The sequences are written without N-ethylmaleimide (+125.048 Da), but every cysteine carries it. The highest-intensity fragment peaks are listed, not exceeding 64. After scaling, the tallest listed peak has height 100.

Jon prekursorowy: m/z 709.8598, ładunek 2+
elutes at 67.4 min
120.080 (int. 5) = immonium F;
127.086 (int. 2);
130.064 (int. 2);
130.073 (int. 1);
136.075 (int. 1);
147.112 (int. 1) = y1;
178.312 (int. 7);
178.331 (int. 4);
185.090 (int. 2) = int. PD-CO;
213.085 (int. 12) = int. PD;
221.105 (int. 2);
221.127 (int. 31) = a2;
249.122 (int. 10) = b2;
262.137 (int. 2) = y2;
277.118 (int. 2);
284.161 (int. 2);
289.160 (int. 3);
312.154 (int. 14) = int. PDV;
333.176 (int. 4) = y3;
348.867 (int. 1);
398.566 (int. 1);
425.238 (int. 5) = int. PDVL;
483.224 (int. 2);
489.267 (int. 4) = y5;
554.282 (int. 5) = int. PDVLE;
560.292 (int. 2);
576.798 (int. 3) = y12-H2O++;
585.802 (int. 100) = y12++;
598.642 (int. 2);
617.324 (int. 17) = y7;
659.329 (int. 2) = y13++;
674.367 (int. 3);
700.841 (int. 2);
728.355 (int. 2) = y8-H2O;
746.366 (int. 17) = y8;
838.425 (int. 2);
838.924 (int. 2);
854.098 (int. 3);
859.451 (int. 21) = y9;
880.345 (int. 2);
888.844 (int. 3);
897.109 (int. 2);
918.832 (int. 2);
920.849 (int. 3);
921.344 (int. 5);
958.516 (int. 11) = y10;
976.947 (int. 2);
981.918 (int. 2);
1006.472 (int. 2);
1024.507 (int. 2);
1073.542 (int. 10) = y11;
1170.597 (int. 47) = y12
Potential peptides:
  TFPDVLEGAGVADK (firm, 99%)
Mods: none
Formula: C63H99N15O22
Calculated monoisotopic mass: 1417.7089 Da
Bond coverage: 11 of 13
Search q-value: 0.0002
Neutral mass: 1417.705 Da
Stretches of unproven order: G8-A9, G10-V11

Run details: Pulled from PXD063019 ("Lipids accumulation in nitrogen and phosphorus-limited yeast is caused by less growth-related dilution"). The study's record names Yarrowia lipolytica and Rhodotorula toruloides. Experimental condition: strain: IFO0880; material: cells; method: label-free data-dependent acquisition, Orbitrap Fusion Lumos. Proteolysis was carried out with trypsin. Fragmentation = HCD.